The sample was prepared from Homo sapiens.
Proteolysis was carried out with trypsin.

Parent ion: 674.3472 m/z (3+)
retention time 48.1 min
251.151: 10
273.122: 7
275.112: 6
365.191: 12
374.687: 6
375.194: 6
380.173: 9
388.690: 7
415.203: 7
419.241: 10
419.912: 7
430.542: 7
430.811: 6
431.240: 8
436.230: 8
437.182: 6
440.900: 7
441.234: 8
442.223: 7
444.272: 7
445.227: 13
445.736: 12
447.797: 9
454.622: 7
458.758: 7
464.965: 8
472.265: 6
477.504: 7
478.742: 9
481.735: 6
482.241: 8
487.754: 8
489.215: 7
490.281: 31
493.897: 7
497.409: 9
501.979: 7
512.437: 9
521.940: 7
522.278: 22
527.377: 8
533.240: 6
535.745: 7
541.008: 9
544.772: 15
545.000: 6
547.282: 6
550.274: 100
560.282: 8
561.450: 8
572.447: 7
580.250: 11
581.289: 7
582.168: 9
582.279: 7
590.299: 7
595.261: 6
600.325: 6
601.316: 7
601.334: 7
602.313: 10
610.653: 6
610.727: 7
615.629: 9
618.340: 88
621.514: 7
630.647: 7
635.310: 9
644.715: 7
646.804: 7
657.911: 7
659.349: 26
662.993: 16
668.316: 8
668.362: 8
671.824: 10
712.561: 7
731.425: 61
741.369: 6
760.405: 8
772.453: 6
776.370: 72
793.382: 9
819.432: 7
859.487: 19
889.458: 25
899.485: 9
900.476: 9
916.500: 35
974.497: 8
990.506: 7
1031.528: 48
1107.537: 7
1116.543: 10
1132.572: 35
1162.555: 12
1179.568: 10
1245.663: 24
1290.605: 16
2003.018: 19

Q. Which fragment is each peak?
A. 419.241 is y3 +MLR, 490.281 is y4 +A, 618.340 is y5 +Q, 731.425 is y6 +I, 859.487 is y7 +Q, 916.500 is y8 +G, 458.758 is y8^2+, 1031.528 is y9 +D, 1132.572 is y10 +T, 1245.663 is y11 +L, 251.151 is b2 +IH, 365.191 is b3 +N, 436.230 is b4 +A, 550.274 is b5 +N, 776.370 is b7 +PE, 388.690 is b7^2+, 889.458 is b8 +L, 445.227 is b8^2+, 990.506 is b9 +T, 1162.555 is b11 +DG, 1290.605 is b12 +Q, 601.316 is y5-NH3, 899.485 is y8-NH3, 533.240 is b5-NH3, 380.173 is b7-NH3^2+, 793.382 is b15-NH3^2+, 522.278 is a5, 441.234 is internal-PELT

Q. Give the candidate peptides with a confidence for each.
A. {"IHNANPELTDGQIQAMLR": 0.99}

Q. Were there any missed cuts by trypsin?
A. Missed cleavages: none.

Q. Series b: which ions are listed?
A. b2, b3, b4, b5, b7, b8, b9, b11 and b12.

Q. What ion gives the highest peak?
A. The m/z 550.274 peak is b5, meaning the first 5 residues (IHNAN), charge 1+.

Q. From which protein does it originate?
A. Acetyl-CoA carboxylase 1 (ACACA, Q13085), residues 2232 to 2249.